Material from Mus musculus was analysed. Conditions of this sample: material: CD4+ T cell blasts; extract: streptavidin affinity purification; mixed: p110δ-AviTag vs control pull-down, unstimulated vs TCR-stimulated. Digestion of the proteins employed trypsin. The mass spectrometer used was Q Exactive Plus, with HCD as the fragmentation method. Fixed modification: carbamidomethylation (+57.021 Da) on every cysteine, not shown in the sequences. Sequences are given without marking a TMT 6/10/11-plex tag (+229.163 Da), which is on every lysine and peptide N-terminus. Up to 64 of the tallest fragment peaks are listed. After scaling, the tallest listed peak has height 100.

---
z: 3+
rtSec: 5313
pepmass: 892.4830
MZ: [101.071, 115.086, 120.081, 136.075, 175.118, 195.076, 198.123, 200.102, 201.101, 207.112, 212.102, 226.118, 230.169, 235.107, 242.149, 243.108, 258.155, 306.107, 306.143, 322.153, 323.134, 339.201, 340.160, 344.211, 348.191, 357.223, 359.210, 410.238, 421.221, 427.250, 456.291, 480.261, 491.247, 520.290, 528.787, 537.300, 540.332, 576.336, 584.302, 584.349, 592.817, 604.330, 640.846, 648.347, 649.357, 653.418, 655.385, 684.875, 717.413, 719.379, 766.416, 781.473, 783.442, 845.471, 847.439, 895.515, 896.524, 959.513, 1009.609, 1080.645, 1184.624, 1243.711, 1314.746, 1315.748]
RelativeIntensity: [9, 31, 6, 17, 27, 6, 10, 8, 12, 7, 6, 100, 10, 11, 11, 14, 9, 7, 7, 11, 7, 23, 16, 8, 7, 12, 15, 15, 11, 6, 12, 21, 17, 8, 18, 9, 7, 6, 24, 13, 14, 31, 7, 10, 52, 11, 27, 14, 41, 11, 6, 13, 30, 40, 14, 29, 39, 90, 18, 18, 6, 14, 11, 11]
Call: NM[Oxidation]LLQNPQLAYALLQAQVVM[Oxidation]R [0.99]
PTMs: oxidation on M2 and oxidation on M20 | Chemical formula: C115[13C]4H200N31[15N]O33S2 | Theoretical neutral mass: 2674.4502 Da | Share of listed intensity explained: 63% | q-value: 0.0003 | Precursor neutral mass: 2674.427 Da | Residues the ladder does not order: P7-Q8, L9-L14
Annotation:
  959.513 b6
  717.413 b4
  845.471 b5
  896.524 y8-64
  604.330 b3
  783.442 y7-64
  895.515 b6-64
  175.118 y1
  655.385 y6-64
  339.201 internal PQL
  1080.645 y10-64
  1009.609 y9-64
  491.247 b2
  136.075 Imm-Y
  340.160 internal QNP
  410.238 internal PQLA
  1243.711 y11-64
  847.439 y7
  781.473 b5-64
  584.349 y5-64
  357.223 y3-64
  456.291 y4-64
  719.379 y6
  322.153 y2
  653.418 b4-64
  1315.748 y12-64 M+1
  1314.746 y12-64
  421.221 y3
  648.347 y5
  230.169 whole tag
  258.155 y2-64
  101.071 Imm-Q
  344.211 b1
  520.290 y4
  540.332 b3-64
  348.191 internal LAY
  306.143 internal AYA
  576.336 a3
  427.250 b2-64
  1184.624 b8